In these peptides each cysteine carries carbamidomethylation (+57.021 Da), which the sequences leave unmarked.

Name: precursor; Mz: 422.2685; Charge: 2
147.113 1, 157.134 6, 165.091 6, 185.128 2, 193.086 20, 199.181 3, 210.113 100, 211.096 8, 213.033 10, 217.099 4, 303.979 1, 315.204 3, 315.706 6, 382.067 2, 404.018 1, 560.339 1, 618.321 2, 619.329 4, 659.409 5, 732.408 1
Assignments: {"147.113": "y1 +K", "560.339": "y5", "659.409": "y6 +V", "185.128": "b2 +AI", "157.134": "a2"}
Ranking:
1) AIVQATLK - 0.85
PTMs: none; Explained intensity: 8%; Cleavages seen: 3 of 7; Taxon: Danio rerio; Precursor neutral mass: 842.522 Da

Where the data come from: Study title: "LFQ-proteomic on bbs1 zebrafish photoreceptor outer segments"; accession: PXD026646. Species: Danio rerio. Conditions of this sample: material: photoreceptor outer segments (retina); genotype: wild type sibling; time: adult, 5 months; extract: sucrose gradient enriched outer segments. The protease used was trypsin. The mass spectrometer used was Q Exactive HF, with HCD as the fragmentation method.